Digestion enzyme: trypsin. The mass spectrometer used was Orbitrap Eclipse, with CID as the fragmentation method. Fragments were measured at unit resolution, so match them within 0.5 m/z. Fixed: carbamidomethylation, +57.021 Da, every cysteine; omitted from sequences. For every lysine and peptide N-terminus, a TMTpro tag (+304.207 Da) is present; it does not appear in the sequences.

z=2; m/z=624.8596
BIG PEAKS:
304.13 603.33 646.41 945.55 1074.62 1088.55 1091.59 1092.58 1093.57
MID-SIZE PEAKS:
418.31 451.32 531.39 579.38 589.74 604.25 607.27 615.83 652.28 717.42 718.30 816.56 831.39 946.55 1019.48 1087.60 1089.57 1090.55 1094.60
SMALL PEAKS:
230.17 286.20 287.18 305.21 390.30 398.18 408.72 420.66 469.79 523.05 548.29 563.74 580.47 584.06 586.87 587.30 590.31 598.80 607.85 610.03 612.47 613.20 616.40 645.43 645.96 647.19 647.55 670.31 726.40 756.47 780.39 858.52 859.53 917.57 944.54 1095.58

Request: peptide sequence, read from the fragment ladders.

The neutral mass is 1247.705 Da for the 2+ precursor at m/z 624.8596.

y ions in order from the C-terminus, measured from water plus a proton (19.018):
y2 304.13: +285.11 = a gap that may be E + R, or V + W (this step gives no order)
y 603.33: +299.20 = a gap that may be L/I + W (this step gives no order)
y 831.39: +228.06 = a gap that may be D + L/I, or E + V, or M + P, or N + N (this step gives no order)
Mass difference, last y ion to MH+: 417.32 = L/I with the terminal +304.21

Stepping through the b ions from the N-terminus, beginning from a proton (1.007):
b1 418.31: +417.30 = L/I with the terminal +304.21
b2 531.39: +113.08 = L/I
b3 646.41: +115.02 = D
b4 717.42: +71.01 = A
b5 816.56: +99.14 = V
b6 945.55: +128.99 = E
b7 1074.62: +129.07 = E
Gap between the last b ion and the whole peptide (MH+, less water): 156.08 = R

Match = LLDAVEER, mass (calc.) = 1247.705 Da. These steps cannot tell L from I.

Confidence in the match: confident
Fragment annotation:
603.33  y5
646.41  b3
945.55  b6
304.13  y2
1074.62  b7
615.83  p-H2O 2+
816.56  b5
831.39  y7
418.31  b1
717.42  b4
604.25  y5 isotope
946.55  b6 isotope
531.39  b2
390.30  a1
287.18  y2-NH3
917.57  a6
286.20  y2-H2O